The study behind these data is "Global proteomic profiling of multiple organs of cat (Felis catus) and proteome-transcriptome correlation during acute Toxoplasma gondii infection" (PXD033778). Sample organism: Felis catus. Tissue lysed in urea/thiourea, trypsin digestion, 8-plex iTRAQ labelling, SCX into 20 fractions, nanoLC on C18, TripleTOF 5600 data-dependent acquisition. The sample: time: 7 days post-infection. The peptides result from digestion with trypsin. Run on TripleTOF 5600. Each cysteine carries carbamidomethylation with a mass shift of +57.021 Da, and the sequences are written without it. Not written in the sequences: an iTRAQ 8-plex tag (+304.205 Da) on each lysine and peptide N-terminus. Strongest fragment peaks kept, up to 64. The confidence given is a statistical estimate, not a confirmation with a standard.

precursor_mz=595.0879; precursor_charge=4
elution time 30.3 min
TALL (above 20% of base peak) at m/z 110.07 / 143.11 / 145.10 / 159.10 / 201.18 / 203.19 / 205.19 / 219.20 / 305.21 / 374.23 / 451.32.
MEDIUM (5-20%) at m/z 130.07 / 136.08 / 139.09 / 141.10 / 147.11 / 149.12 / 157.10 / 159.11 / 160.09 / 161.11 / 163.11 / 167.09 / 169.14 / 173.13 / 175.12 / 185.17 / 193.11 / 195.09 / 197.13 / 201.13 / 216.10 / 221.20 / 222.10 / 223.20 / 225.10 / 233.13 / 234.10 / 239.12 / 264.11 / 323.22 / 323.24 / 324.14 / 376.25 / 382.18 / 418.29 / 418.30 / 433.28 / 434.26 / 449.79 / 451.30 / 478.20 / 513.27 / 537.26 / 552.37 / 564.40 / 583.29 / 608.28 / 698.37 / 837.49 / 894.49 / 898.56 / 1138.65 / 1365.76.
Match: QGPLHGMLINTPYVTK
Certainty: fairly confident
Calculated monoisotopic mass: 2376.3449 Da
Error: -9.4 ppm
Bond coverage: 7 of 15
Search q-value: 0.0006
Protein: Acetyl-CoA carboxylase 1 (ACACA, A0ABI8ACI9)
Location: 1604-1619
Protein's organism: Felis catus
Precursor neutral mass: 2376.322 Da
Order taken from the database: Q1-H5, I9-N10, T11-V14
Identified fragments:
451.32	y1
552.37	y2
837.49	b5
894.49	b6
513.27	b7 2+
1138.65	b8
1365.76	b10
110.07	imm. H
136.08	imm. Y
305.21	tag ion